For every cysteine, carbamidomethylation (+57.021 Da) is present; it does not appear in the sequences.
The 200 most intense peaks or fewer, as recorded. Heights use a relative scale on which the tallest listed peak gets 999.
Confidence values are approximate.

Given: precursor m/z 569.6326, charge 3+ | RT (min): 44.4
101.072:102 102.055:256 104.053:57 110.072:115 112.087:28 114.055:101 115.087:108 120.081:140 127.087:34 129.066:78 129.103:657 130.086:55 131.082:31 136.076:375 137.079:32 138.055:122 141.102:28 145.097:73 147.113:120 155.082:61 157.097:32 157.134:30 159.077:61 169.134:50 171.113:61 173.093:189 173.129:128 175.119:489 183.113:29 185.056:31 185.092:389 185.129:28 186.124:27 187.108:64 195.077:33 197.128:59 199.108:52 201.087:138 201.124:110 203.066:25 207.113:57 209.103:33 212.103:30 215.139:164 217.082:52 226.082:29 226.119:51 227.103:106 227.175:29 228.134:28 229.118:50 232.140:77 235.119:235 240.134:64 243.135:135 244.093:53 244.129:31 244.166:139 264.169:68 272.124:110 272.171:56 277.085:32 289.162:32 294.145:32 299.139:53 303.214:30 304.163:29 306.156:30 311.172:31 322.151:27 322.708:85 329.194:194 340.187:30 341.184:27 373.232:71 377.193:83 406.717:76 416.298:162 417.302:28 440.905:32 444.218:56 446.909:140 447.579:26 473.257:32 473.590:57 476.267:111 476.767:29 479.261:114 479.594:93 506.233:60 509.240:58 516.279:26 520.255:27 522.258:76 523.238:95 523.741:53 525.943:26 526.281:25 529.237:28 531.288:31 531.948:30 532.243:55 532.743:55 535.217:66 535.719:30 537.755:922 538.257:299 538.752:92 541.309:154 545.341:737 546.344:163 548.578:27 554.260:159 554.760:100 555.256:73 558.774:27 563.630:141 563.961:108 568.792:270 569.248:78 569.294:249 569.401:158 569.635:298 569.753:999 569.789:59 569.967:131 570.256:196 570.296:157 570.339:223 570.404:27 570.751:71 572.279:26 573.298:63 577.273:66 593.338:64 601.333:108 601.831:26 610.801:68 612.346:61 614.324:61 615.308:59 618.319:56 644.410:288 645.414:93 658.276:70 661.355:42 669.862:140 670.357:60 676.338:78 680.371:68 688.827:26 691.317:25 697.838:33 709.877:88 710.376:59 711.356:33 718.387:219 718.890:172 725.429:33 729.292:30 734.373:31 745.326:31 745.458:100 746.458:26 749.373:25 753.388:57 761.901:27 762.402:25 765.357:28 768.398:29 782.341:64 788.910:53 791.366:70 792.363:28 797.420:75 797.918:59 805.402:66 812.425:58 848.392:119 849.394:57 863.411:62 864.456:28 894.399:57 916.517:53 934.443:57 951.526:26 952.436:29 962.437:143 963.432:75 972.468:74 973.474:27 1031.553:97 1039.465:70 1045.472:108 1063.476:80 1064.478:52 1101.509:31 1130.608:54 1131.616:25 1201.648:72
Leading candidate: [+42.0106]-AASPHAVDGNTVELKR - high, 99%
Modifications: acetylation on the N-terminus; Monoisotopic mass: 1705.8747 Da; Intensity explained: 38%; Bonds covered: 15 of 15; Protein: Heterogeneous nuclear ribonucleoprotein A0 (HNRNPA0, Q13151); Residues: 66-81; Species: Homo sapiens; Order not shown by the fragments: none
Matched peaks: 545.34 -> y4 | 175.12 -> y1 | 185.09 -> b2 | 569.64 -> p+++ | 644.41 -> y5 | 102.06 -> imm. E | 718.39 -> y13++ | 718.89 -> y13++ isotope | 546.34 -> y4 isotope | 416.30 -> y3 | 570.30 -> p+++ 2nd isotope | 962.44 -> b10 | 563.63 -> p-H2O+++ | 669.86 -> y12++ | 569.97 -> p+++ isotope | 848.39 -> b9 | 110.07 -> imm. H | 479.26 -> y13+++ | 272.12 -> b3 | 563.96 -> p-H2O+++ isotope | 601.33 -> y11++ | 1045.47 -> b11-H2O | 114.06 -> b1 | 745.46 -> y6 | 1031.55 -> y9 | 523.24 -> b11-H2O++ | 479.59 -> y13+++ isotope | 645.41 -> y5 isotope | 709.88 -> y13-NH3++ | 322.71 -> y5++ | 1063.48 -> b11 | 676.34 -> b7 | 797.42 -> y15++ | 963.43 -> b10 isotope | 1201.65 -> y11 | 373.23 -> y6++ | 791.37 -> b8 | 264.17 -> y4-H2O++ | 577.27 -> b6 | 506.23 -> b5 | 710.38 -> y13-NH3++ isotope | 797.92 -> y15++ isotope | 753.39 -> y14-NH3++ | 849.39 -> b9 isotope | 934.44 -> a10 | 532.24 -> b11++ | 532.74 -> b11++ isotope | 1130.61 -> y10 | 788.91 -> y15-NH3++ | 523.74 -> b11-H2O++ isotope | 916.52 -> y8 | 1064.48 -> b11 isotope | 661.36 -> y12-NH3++ | 157.10 -> a2 | 244.13 -> a3 | 303.21 -> y2 | 531.95 -> y15+++ | 306.16 -> internal PHA | 112.09 -> imm. R-NH3 | 792.36 -> b8 isotope | 417.30 -> y3 isotope | 322.15 -> internal SPH | 761.90 -> y14++ | 520.26 -> internal PHAVD | 746.46 -> y6 isotope | 516.28 -> y9++ | 601.83 -> y11++ isotope | 762.40 -> y14++ isotope | 1131.62 -> y10 isotope

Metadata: The biological material was derived from Homo sapiens. Experimental condition: strain: K562; material: nuclear fraction; extract: total protein; method: nanoLC-MS/MS Q Exactive Plus, data-dependent. Fragment ions were generated by HCD.